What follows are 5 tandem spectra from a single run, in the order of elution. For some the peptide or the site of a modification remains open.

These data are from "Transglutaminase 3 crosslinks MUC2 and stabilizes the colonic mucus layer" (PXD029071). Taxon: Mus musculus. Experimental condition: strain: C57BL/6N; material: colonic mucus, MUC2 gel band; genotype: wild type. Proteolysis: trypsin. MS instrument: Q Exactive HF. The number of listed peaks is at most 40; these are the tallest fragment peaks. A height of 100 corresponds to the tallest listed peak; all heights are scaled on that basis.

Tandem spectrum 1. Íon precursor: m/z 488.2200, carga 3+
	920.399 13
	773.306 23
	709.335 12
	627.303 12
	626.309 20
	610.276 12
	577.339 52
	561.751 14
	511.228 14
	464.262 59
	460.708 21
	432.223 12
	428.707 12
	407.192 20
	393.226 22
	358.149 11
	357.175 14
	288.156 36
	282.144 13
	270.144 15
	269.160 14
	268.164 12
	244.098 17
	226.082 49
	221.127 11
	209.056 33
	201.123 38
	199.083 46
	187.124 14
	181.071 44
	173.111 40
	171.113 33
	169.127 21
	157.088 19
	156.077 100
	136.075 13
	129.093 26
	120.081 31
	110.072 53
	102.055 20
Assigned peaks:
156.077	y1
269.160	y2
432.223	y3
626.309	y5
920.399	y7
460.708	y7^2
511.228	y8^2
561.751	y9^2
610.276	y10^2
407.192	y10^3
709.335	y6-CH4SO
428.707	y7-CH4SO^2
226.082	b2-H2O
102.055	a1
358.149	internal GHY
110.072	immonium H
120.081	immonium F
136.075	immonium Y
Top candidate: ENPTTFM(ox)GHYLH
Estimated probability: 99%
Calculated monoisotopic mass: 1461.6347 Da

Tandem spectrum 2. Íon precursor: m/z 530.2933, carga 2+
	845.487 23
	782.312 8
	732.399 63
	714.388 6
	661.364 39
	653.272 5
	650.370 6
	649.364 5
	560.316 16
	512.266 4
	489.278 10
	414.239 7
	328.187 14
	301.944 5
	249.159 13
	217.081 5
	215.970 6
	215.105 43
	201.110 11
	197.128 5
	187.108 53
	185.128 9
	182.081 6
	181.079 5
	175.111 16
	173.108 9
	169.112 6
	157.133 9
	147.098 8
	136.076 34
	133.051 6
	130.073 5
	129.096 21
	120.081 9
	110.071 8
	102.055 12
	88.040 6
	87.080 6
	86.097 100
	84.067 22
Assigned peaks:
489.278	y4
560.316	y5
661.364	y6
732.399	y7
845.487	y8
215.105	b2
328.187	b3
714.388	y7-H2O
414.239	y8-H2O^2
88.040	a1
187.108	a2
157.133	internal IA-CO
185.128	internal IA
86.097	immonium L/I
Top candidate: DVIATANLSR
Estimated probability: 99%
Calculated monoisotopic mass: 1058.5720 Da

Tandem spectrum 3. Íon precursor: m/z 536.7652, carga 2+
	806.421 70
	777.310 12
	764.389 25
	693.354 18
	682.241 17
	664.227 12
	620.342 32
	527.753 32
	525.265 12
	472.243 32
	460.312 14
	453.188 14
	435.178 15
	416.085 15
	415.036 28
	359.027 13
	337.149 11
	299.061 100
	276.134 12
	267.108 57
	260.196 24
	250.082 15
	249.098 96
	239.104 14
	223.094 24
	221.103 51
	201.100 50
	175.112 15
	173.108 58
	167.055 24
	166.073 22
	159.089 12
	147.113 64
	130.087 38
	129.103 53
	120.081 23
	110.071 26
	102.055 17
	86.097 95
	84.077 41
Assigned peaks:
147.113	y1
260.196	y2
460.312	y4
620.342	y5
806.421	y6
472.243	y7^2
267.108	b2
453.188	b3
129.103	y1-H2O
130.087	y1-NH3
249.098	b2-H2O
435.178	b3-H2O
682.241	b5-H2O
102.055	a1
86.097	immonium L/I
110.071	immonium H
Top candidate: EHWC(cam)SLLK
Estimated probability: 99%
Calculated monoisotopic mass: 1071.5172 Da

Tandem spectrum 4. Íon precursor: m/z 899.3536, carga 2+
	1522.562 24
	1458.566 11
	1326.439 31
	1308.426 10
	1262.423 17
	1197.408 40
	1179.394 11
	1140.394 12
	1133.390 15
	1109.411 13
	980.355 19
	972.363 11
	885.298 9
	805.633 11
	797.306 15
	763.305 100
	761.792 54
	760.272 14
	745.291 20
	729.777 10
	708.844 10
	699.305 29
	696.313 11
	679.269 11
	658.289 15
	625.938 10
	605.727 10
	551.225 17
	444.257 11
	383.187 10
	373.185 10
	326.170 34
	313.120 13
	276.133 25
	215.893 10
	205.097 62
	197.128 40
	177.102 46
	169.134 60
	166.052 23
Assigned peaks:
166.052	y1
313.120	y2
551.225	y4
763.305	y6
980.355	y8
1140.394	y9
1197.408	y10
1326.439	y11
1522.562	y13
761.792	y13^2
797.306	y14^2
205.097	b2
276.133	b3
373.185	b4
699.305	y6-CH4SO
745.291	y6-H2O
1179.394	y10-H2O
1308.426	y11-H2O
1458.566	y13-CH4SO
177.102	a2
169.134	internal PV-CO
197.128	internal PV
326.170	internal PVE
Top candidate: GFAPVEGC(cam)GC(cam)PDHTFM(ox)
Estimated probability: 99%
Calculated monoisotopic mass: 1796.6957 Da

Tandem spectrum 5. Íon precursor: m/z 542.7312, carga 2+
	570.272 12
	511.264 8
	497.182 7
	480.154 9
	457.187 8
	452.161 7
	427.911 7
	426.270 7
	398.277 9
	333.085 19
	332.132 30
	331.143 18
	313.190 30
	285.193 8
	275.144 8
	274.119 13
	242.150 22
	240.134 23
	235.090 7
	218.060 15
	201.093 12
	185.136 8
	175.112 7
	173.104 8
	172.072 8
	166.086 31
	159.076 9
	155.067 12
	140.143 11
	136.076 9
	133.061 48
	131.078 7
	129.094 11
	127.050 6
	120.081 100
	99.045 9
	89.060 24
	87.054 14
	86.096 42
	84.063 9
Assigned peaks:
166.086	y1
497.182	y4
159.076	b2
480.154	y4-NH3
240.134	b3-H2O
457.187	b5-H2O
570.272	b6-H2O
331.143	internal C(cam)GL
86.096	immonium L/I
87.054	immonium N
120.081	immonium F
Top candidate: GTVC(cam)GLC(cam)GNF
Estimated probability: 70%
Could also be: anything else (30%)